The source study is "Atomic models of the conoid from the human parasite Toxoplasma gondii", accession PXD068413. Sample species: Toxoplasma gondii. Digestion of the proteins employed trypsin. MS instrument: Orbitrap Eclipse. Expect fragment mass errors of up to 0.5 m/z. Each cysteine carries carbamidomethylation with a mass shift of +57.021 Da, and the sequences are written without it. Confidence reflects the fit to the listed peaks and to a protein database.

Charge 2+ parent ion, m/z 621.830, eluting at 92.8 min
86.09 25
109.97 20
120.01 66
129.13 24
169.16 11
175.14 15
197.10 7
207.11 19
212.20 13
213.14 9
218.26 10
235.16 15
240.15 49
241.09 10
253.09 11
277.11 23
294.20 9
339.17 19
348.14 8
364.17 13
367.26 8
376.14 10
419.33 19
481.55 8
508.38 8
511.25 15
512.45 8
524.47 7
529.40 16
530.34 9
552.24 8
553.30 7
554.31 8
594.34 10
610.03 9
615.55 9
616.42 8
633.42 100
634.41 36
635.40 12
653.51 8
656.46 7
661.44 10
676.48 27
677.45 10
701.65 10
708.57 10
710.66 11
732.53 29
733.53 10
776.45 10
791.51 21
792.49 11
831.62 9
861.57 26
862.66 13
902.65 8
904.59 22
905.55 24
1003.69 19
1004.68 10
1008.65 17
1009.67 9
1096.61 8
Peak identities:
y1+ +R	175.14
y5+	633.42
y6+ +V	732.53
y7+ +E	861.57
y8+ +F	1008.65
b2+ +FS	235.16
b4+ +FE	511.25
b3-H2O+	364.17
a2+	207.11
immonium L/I	86.09
y5+ 13C	634.41
y6+ 13C	733.53
y7+ 13C	862.66
y8+ 13C	1009.67
Assignment: FSFEVPTFLR (very high)
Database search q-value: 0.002
Order taken from the database: F1-S2, P6-L9